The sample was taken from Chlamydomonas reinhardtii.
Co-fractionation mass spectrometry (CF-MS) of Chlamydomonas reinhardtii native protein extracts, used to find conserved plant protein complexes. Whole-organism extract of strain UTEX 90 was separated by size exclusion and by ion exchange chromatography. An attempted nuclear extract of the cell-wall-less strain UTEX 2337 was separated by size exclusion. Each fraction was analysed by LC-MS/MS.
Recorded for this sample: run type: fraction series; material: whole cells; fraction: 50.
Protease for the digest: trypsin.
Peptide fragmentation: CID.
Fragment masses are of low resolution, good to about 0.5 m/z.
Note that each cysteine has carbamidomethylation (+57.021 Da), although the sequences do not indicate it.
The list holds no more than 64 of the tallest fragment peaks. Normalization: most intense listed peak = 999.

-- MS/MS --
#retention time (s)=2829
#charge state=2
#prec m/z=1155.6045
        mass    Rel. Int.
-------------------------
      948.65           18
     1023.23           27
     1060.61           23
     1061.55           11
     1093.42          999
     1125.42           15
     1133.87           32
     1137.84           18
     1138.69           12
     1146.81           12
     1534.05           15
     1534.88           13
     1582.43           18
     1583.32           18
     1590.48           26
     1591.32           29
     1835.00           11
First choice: LTAEITHNLTRPTAWEAVMR, 60%
Precursor neutral mass: 2309.194 Da
Explained peaks: 1060.61 (y9), 1061.55 (y9 M+1), 1835.00 (b16)